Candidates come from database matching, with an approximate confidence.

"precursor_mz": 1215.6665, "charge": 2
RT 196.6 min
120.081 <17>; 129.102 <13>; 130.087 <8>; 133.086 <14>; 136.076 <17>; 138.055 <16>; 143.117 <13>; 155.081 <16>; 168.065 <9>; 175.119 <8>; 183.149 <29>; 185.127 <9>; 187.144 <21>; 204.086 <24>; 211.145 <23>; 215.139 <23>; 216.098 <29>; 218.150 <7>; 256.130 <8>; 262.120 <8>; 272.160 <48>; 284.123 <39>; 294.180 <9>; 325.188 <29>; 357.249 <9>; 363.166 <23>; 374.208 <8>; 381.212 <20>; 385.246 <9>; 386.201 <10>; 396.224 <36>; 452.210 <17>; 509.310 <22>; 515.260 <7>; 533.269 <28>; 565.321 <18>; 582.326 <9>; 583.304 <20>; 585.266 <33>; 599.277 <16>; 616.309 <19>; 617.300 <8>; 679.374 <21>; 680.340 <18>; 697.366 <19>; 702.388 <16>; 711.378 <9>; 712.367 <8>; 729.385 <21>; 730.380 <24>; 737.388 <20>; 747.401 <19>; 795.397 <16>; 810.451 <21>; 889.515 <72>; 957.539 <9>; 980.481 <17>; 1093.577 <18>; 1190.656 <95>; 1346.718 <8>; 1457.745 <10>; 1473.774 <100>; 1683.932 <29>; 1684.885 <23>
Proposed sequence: TLGITNFPIPGEPGFPLNAIYAK (probable)
Modifications: none
Chemical formula: C116H176N26O31
Calculated monoisotopic mass: 2429.2995 Da
Share of listed intensity explained: 71%
Cleavages seen: 10 of 22
Organism: Homo sapiens
Order not shown by the fragments: T1-L2, T5-F7, P8-I9, P10-E12, P13-F15, P16-L17, N18-I20, A22-K23
Peak annotations:
120.081 <17> "Imm-F"; 129.102 <13> "y1-H2O"; 130.087 <8> "y1-NH3"; 133.086 <14> "unknown"; 136.076 <17> "Imm-Y"; 138.055 <16> "unknown"; 143.117 <13> "unknown"; 155.081 <16> "internal PG"; 168.065 <9> "unknown"; 175.119 <8> "unknown"; 183.149 <29> "internal PI-CO"; 185.127 <9> "internal AI"; 187.144 <21> "a2"; 204.086 <24> "unknown"; 211.145 <23> "internal PI"; 215.139 <23> "b2"; 216.098 <29> "internal TN"; 218.150 <7> "y2"; 256.130 <8> "unknown"; 262.120 <8> "internal NF"; 272.160 <48> "b3"; 284.123 <39> "internal PGE"; 294.180 <9> "unknown"; 325.188 <29> "internal PLN"; 357.249 <9> "a4"; 363.166 <23> "internal TNF"; 374.208 <8> "unknown"; 381.212 <20> "y3"; 385.246 <9> "b4"; 386.201 <10> "internal GITN"; 396.224 <36> "internal PLNA"; 452.210 <17> "unknown"; 509.310 <22> "internal PLNAI"; 515.260 <7> "unknown"; 533.269 <28> "unknown"; 565.321 <18> "unknown"; 582.326 <9> "b6-H2O"; 583.304 <20> "b6-NH3"; 585.266 <33> "internal PGEPGF"; 599.277 <16> "unknown"; 616.309 <19> "unknown"; 617.300 <8> "unknown"; 679.374 <21> "y6"; 680.340 <18> "y13-NH3++"; 697.366 <19> "unknown"; 702.388 <16> "unknown"; 711.378 <9> "unknown"; 712.367 <8> "unknown"; 729.385 <21> "b7-H2O"; 730.380 <24> "b7-NH3"; 737.388 <20> "y14++"; 747.401 <19> "b7"; 795.397 <16> "unknown"; 810.451 <21> "unknown"; 889.515 <72> "y8"; 957.539 <9> "b9"; 980.481 <17> "unknown"; 1093.577 <18> "unknown"; 1190.656 <95> "y11"; 1346.718 <8> "unknown"; 1457.745 <10> "unknown"; 1473.774 <100> "y14"; 1683.932 <29> "y16"; 1684.885 <23> "unknown"

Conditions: Derived from Homo sapiens. Sample conditions: material: breast tumour tissue (FFPE) spiked with super-SILAC mix. MS/MS fragmentation: HCD.